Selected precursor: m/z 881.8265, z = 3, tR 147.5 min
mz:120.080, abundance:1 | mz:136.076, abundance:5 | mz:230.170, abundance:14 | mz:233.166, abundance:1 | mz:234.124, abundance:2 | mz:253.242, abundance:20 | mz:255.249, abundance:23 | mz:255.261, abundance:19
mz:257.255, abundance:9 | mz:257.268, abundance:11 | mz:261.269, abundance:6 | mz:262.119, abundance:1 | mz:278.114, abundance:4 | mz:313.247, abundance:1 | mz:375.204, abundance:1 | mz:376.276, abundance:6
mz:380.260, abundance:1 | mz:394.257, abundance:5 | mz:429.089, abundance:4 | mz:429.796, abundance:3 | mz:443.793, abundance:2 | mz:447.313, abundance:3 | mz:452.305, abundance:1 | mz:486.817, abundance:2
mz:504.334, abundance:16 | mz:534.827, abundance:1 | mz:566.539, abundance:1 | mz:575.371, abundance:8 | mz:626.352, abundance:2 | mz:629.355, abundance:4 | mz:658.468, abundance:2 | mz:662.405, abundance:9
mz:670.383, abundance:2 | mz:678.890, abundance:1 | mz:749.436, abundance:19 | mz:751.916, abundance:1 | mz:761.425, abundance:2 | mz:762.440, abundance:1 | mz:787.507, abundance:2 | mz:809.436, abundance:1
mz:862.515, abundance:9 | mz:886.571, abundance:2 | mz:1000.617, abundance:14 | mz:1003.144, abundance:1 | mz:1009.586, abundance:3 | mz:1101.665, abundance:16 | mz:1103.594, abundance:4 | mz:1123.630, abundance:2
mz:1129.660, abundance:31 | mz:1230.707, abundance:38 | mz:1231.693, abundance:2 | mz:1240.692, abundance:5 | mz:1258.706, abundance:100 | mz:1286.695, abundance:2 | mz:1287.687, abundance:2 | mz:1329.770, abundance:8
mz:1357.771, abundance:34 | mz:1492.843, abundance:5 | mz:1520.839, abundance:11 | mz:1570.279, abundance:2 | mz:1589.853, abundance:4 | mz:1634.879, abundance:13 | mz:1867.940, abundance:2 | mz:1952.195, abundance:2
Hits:
1. [+229.1629]-AK[+229.1629]EVNEEVYNFLSSAGAK[+229.1629] (confidence 99%)
Mods: a TMT 6/10/11-plex tag on the N-terminus, a TMT 6/10/11-plex tag on K2 and a TMT 6/10/11-plex tag on K18 | Elemental formula: C110[13C]12H194N25[15N]3O36 | Precursor error: +2.0 ppm | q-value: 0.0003 | Protein match: Aconitase 2, mitochondrial (A0A3Q2FJS2) | Location: 136-153
Interpreted peaks: 376.276 y1, 447.313 y2, 504.334 y3, 575.371 y4, 662.405 y5, 749.436 y6, 862.515 y7, 1009.586 y8, 1123.630 y9, 1286.695 y10, 658.468 b2, 787.507 b3, 394.257 b3++, 886.571 b4, 443.793 b4++, 1000.617 b5, 1129.660 b6, 1258.706 b7, 1357.771 b8, 1520.839 b9, 1634.879 b10, 1240.692 b7-H2O, 670.383 b8-H2O++, 751.916 b9-H2O++, 809.436 b10-NH3++, 1101.665 a6, 1230.707 a7, 1329.770 a8, 1492.843 a9, 234.124 NF-CO internal, 262.119 NF internal, 278.114 YN internal, 375.204 NFL internal, 120.080 imm. F, 136.076 imm. Y, 230.170 tag ion

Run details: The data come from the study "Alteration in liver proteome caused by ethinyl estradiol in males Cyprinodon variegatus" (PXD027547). The biological material was derived from Cyprinodon variegatus. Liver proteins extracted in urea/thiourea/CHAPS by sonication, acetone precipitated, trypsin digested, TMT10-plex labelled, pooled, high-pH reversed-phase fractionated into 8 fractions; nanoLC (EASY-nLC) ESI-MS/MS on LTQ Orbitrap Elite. Recorded for this sample: run type: fraction series; material: liver; sex: male; TMT mix: 5 ethinyl estradiol 100 ng/L pools and 5 solvent control (DMSO) pools; time: 7 days exposure. Proteins were proteolysed with trypsin. Instrument: LTQ Orbitrap Elite.